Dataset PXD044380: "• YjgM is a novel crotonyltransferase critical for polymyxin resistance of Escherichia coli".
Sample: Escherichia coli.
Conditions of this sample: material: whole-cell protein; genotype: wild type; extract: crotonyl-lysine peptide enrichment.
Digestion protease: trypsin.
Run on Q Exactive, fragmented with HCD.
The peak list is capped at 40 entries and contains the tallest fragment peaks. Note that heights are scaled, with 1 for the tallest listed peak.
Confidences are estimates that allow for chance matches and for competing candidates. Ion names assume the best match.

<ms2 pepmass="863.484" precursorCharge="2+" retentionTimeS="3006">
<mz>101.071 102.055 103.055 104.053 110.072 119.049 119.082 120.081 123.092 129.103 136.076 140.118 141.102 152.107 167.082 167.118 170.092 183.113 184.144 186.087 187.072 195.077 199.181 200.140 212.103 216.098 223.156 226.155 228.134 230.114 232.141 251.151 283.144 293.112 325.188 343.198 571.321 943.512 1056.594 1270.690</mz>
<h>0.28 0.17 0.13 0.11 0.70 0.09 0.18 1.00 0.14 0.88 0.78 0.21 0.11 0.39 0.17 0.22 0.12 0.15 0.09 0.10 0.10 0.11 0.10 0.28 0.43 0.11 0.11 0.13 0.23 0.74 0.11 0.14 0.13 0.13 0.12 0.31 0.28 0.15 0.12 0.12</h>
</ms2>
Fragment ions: 943.512 = y8, 1056.594 = y9 +I, 1270.690 = y11 +DV, 230.114 = b2 +TQ, 343.198 = b3 +L, 129.103 = y1-H2O, 212.103 = b2-H2O, 325.188 = b3-H2O, 101.071 = Imm-Q, 102.055 = Imm-E
Matches:
1. TQLIDVIAEK[+68.0262]AELSK | 70%
2. TQLIDVIAEKAELSK[+68.0262] | 20%
Too few site-determining ions to place the modification firmly.
Protein match: DNA-binding protein HU-alpha (hupA, P0ACF2) | Position in protein: 4-18 | Species: Escherichia coli | Measured neutral mass: 1724.953 Da